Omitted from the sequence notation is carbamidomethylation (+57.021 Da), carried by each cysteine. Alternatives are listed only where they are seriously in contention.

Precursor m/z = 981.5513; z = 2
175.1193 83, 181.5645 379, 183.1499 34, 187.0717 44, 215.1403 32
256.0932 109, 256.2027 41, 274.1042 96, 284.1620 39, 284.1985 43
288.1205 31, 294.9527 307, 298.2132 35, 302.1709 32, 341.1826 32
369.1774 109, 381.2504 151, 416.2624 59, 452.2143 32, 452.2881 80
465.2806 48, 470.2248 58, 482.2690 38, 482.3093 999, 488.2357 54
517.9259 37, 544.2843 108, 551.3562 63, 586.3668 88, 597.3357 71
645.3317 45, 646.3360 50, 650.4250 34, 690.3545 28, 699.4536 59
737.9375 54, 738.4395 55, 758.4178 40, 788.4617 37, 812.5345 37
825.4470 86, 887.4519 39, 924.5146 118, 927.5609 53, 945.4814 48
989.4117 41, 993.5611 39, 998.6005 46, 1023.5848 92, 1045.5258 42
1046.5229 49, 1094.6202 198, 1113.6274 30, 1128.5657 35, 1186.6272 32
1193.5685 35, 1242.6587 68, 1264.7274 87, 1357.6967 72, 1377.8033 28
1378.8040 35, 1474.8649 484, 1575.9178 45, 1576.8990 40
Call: DASLTPLK[+42.0106]AVVIDDPPLR
How sure: very high
Also possible: none close
Mods: acetylation on K8
Chemical formula: C88H148N22O28
Calculated mass: 1961.0833 Da
Precursor mass error: +2.4 ppm
Backbone bonds with an ion: 13 of 17
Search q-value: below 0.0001
Source protein: Actin-related protein 5 (ARP5, P53946)
Observed mass: 1961.088 Da
Residues whose order the peaks leave open: D1-A2, I12-D13, P15-L17
Fragment assignments: 175.1193 = y1, 187.0717 = b2, 215.1403 = int(LT), 256.0932 = b3-H2O, 256.2027 = int(LK[+42.0106]-CO), 274.1042 = b3, 284.1620 = int(SLT-H2O), 284.1985 = int(LK[+42.0106]), 302.1709 = int(SLT), 369.1774 = b4-H2O, 381.2504 = int(PLK[+42.0106]), 452.2881 = int(PLK[+42.0106]A), 465.2806 = y4-NH3, 470.2248 = b5-H2O, 482.3093 = y4, 488.2357 = b5, 551.3562 = int(PLK[+42.0106]AV), 597.3357 = y5, 650.4250 = int(PLK[+42.0106]AVV), 737.9375 = y13^2, 738.4395 = y13^2+i, 788.4617 = y14^2, 825.4470 = y7, 924.5146 = y8, 1023.5848 = y9, 1094.6202 = y10, 1264.7274 = y11, 1377.8033 = y12, 1378.8040 = y12+i, 1474.8649 = y13, 1575.9178 = y14

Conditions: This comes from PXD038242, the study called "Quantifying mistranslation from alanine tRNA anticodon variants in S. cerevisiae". Sample origin: Saccharomyces cerevisiae. Sample details: material: cells; medium: medium lacking leucine and uracil. Protease used: trypsin. MS2 spectra: HCD, acquired on Orbitrap Eclipse.